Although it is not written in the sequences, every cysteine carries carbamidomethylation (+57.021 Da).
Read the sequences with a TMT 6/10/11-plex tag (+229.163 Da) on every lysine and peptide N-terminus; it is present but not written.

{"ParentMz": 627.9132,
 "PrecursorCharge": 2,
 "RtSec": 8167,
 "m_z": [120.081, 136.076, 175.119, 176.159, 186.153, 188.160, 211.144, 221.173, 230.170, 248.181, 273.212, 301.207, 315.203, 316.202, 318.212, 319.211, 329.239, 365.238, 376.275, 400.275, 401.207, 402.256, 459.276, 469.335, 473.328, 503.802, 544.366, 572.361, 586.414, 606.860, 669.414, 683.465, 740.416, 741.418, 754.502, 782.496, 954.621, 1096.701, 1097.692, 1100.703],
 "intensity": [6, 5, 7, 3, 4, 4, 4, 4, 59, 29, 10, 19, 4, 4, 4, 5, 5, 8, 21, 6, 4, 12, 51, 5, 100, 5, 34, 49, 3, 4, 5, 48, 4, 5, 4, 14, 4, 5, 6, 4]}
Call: ATGIPLPK (confident)
PTMs: only the fixed ones; Elemental formula: C53[13C]8H105N11[15N]2O14; Monoisotopic mass: 1253.8113 Da; Precursor mass error: +0.4 ppm; Matched intensity: 76%; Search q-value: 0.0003; Taxon: Homo sapiens; Observed mass: 1253.812 Da; Order not fixed by the main ion series: none
Fragment matches:
473.328  y2
230.170  cleaved tag
459.276  b3
572.361  b4
683.465  y4
544.366  a4
376.275  y1
301.207  b1
782.496  b6
402.256  b2
273.212  a1
669.414  b5
754.502  a6
211.144  internal IP
954.621  y7
586.414  y3

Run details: The biological source of the sample is Homo sapiens. For digestion, trypsin was used. Instrument: Q Exactive, HCD.